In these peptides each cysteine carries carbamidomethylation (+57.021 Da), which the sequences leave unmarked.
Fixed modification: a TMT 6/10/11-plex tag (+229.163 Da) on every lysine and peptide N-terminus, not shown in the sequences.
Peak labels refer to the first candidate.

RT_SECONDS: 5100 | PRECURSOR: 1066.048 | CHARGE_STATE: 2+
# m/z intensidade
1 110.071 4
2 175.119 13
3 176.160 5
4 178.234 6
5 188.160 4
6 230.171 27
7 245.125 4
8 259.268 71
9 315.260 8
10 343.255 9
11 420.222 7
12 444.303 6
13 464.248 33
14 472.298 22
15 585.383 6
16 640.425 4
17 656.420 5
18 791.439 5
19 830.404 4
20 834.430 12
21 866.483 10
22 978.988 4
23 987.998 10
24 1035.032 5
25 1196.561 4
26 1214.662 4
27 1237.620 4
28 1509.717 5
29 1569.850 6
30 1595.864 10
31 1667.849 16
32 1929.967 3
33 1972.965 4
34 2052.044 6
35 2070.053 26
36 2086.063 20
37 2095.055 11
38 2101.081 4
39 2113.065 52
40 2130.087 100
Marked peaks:
| m/z | ion |
|---|---|
| 175.119 | y1 |
| 230.171 | cleaved tag |
| 245.125 | y2-NH3 |
| 315.260 | a1 |
| 343.255 | b1 |
| 444.303 | a2 |
| 464.248 | y4 |
| 472.298 | b2 |
| 585.383 | b3 |
| 656.420 | b4 |
| 830.404 | y16²⁺ |
| 1237.620 | y12 |
| 1667.849 | b14 |
Proposed peptide: LEIASEFGVNLGADTTSR with a sodium ion in place of a proton (+21.982 Da) (unlocalised) - 0.40

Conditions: The sample originates from Bacillus subtilis PY79. The proteins had been digested by trypsin. These spectra were measured on Orbitrap Fusion.